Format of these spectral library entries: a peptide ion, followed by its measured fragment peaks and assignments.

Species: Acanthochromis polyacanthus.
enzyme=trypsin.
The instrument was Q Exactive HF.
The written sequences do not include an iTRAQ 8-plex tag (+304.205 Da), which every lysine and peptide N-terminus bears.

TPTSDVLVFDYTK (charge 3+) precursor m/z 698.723
104.053 : 39
110.071 : 91
136.076 : 502 (Y immonium)
139.086 : 161
141.093 : 99
141.104 : 159
143.100 : 231
145.110 : 258
147.108 : 230
149.116 : 140
157.097 : 87
159.104 : 33
160.088 : 34
161.110 : 117
163.097 : 36
165.117 : 100
175.119 : 105
185.165 : 148 (internal-VL-CO)
199.108 : 42 (internal-PT)
201.183 : 696
203.184 : 175
205.190 : 204
213.159 : 110 (internal-VL)
219.151 : 118
219.194 : 651
221.194 : 120
223.201 : 166
227.101 : 33
235.107 : 68 (internal-FD-CO)
257.092 : 33
263.102 : 137 (internal-FD)
271.146 : 31
305.210 : 301 (intact tag)
316.169 : 32
334.178 : 39
362.171 : 87 (internal-VFD)
362.232 : 99
380.149 : 31
383.156 : 60
388.244 : 253
401.165 : 220 (internal-PTSD)
406.258 : 735 (b1)
418.293 : 72
450.312 : 32
451.316 : 903 (y1)
500.234 : 38 (internal-PTSDV)
509.200 : 31
546.354 : 38
550.383 : 75
552.363 : 530 (y2)
604.356 : 97 (b3)
715.427 : 336 (y3)
788.396 : 61
805.419 : 38
806.417 : 999 (b5)
830.451 : 275 (y4)
887.488 : 37
905.486 : 869 (b6)
918.486 : 93
977.522 : 307 (y5)
1018.570 : 446 (b7)
1031.567 : 38
1076.591 : 39 (y6)
1117.632 : 72 (b8)
Estimated probability: 0.99

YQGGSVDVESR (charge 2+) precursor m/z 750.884
112.087 : 102 (R-NH3 immonium)
136.075 : 75 (Y immonium)
139.087 : 189
141.091 : 131
141.104 : 253
143.100 : 459
145.099 : 91
145.110 : 334
147.043 : 79
147.108 : 373
149.117 : 264
157.097 : 127
158.080 : 173
158.093 : 111 (y1-NH3)
159.104 : 191
160.088 : 959
161.110 : 260
162.094 : 452
163.098 : 911
163.111 : 71
165.117 : 221
166.102 : 451
175.119 : 582 (y1)
201.183 : 978
203.183 : 186
205.190 : 274
219.194 : 575
221.194 : 132
223.200 : 151
245.124 : 90 (y2-NH3)
262.151 : 831 (y2)
272.171 : 77
304.280 : 73
305.210 : 281 (intact tag)
376.246 : 113
391.194 : 89 (y3)
406.256 : 91
440.278 : 237 (a1)
451.316 : 112
468.273 : 516 (b1)
490.261 : 780 (y4)
505.323 : 75
562.312 : 148
596.334 : 145 (b2)
605.290 : 124 (y5)
647.399 : 76
649.368 : 80
675.394 : 72
733.380 : 99
848.405 : 86 (y8)
905.434 : 307 (y9)
1011.502 : 245 (b7)
1016.467 : 172 (y10-NH3)
1033.495 : 343 (y10)
1034.485 : 149
1178.538 : 67
1195.567 : 93
1196.557 : 999
1239.599 : 84 (b9)
1282.577 : 157
1338.631 : 75
1352.643 : 73
1356.638 : 128
1360.651 : 114
Estimated probability: 0.99